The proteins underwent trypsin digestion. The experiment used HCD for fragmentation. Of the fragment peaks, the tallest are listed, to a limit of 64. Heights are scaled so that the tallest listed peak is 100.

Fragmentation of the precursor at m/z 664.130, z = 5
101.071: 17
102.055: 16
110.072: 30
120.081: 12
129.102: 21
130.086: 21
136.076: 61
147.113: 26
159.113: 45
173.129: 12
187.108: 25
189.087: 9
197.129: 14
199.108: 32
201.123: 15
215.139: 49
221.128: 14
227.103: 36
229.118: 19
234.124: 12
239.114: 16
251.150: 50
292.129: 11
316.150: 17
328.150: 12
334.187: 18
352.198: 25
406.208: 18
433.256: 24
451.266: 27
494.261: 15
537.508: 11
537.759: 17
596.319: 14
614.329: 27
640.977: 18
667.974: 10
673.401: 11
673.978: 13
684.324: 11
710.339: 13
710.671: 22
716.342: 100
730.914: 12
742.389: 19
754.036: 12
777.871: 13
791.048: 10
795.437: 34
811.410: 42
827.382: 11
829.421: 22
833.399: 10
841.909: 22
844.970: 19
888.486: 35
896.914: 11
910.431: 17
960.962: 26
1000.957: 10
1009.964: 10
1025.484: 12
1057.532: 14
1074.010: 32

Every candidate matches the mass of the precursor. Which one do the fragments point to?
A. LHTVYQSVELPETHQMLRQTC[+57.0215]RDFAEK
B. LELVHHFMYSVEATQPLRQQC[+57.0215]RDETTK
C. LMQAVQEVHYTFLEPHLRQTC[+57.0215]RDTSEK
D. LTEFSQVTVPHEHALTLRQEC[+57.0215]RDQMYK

Choice A, LHTVYQSVELPETHQMLRQTC[+57.0215]RDFAEK. Match counts for b and y ions: 17 for A, 5 for B, 1 for C and 2 for D.

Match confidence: 99%
Peak assignments: y17^3 716.342, imm. Y 136.076, b2 251.150, int SV-CO 159.113, b7-H2O 811.410, int PE 227.103, y17^2 1074.010, int PE-CO 199.108, imm. H 110.072, b5 614.329, b4 451.266, y15^2 960.962, y1 147.113, b3 352.198, int SV 187.108, b4-H2O 433.256, y13^2 841.909, b7 829.421, y1-NH3 130.086, y1-H2O 129.102, int VE 229.118, b6 742.389, b7-H2O^2 406.208, b3-H2O 334.187, y15^3 640.977, y14^2 910.431, imm. Q 101.071, int SVE 316.150, imm. E 102.055, int HT 239.114, int TV 201.123, y4 494.261, b5-H2O 596.319, b9 1057.532, imm. F 120.081, int PET 328.150, y16^2 1025.484, int TV-CO 173.129, y18^3 754.036, int YQ 292.129, y13-NH3^2 833.399